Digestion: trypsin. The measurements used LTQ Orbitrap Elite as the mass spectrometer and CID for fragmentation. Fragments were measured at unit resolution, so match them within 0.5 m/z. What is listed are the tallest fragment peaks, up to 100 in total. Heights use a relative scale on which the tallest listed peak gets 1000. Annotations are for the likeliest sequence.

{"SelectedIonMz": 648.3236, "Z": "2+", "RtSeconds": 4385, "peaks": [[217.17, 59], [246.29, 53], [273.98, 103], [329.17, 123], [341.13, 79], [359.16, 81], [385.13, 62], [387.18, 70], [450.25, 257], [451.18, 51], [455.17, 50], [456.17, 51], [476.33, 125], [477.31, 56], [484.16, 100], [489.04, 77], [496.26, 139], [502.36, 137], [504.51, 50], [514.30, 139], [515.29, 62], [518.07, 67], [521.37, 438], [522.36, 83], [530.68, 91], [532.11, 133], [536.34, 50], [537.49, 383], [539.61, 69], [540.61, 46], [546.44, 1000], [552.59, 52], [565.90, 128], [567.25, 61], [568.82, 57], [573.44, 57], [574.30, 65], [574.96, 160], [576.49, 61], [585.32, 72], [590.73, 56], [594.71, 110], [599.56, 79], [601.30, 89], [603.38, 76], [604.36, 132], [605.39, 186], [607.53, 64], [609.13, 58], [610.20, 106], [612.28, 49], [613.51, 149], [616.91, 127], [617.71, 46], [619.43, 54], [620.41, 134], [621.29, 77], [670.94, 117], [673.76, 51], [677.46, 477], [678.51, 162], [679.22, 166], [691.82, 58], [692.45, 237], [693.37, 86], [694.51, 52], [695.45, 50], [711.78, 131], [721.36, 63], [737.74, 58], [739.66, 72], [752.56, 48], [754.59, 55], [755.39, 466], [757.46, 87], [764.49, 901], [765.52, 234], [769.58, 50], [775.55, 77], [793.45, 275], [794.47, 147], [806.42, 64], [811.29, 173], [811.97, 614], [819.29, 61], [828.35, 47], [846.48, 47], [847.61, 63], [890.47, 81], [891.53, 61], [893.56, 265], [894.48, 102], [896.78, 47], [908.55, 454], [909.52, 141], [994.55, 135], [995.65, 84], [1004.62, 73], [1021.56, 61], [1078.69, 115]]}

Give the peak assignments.
246.29 y2
450.25 y4
521.37 y5
620.41 y6
677.46 y7
764.49 y8
893.56 y9
994.55 y10
546.44 y11^2
574.96 y12^2
619.43 b6
775.55 b8
846.48 b9
603.38 y6-NH3
537.49 y11-H2O^2
514.30 b5-H2O
601.30 b6-H2O
757.46 b8-H2O
451.18 y4 iso1
522.36 y5 iso1
678.51 y7 iso1
765.52 y8 iso1
894.48 y9 iso1
995.65 y10 iso1

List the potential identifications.
- FGPTESGVAGFAR (prob. 0.99)

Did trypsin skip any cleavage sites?
No.

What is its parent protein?
Peptidase A1 domain-containing protein (LOC123093674, A0A3B6IZ14, Triticum aestivum), residues 215 to 227; the same sequence is also encoded elsewhere (other genes: 1).

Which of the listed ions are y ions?
y2, y4, y5, y6, y7, y8, y9, y10, y11 and y12.